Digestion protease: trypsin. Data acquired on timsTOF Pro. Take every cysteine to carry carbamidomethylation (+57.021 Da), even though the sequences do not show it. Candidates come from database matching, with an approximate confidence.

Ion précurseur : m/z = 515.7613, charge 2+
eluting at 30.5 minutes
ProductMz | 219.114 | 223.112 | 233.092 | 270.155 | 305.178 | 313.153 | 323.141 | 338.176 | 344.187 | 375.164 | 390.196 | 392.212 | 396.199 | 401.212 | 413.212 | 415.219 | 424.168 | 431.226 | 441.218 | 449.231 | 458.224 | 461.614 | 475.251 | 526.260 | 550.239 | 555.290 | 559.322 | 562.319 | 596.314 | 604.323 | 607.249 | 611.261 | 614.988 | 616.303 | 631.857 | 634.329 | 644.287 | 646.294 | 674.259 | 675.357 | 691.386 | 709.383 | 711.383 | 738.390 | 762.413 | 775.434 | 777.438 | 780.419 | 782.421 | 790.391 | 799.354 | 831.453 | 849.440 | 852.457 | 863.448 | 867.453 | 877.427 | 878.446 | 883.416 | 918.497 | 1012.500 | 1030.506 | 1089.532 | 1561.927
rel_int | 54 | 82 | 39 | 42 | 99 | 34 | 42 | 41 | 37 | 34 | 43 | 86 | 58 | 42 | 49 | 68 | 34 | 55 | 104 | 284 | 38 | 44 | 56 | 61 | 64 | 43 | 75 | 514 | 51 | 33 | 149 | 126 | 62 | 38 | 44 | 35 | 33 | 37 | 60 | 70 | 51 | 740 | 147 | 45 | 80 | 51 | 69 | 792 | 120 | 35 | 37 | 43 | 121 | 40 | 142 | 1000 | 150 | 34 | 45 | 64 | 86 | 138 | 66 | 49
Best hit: YSAFLGSTGK
Posterior probability: 0.99
Other candidates: none in contention
Mass error: -4.9 ppm
Backbone bonds with an ion: 7 of 9
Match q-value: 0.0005
What each peak is: b2-H2O 233.092, y3 305.178, y4 392.212, y5-H2O 431.226, y5 449.231, y6 562.319, y7 709.383, y8-H2O 762.413, y8 780.419, y9-H2O 849.440, y9 867.453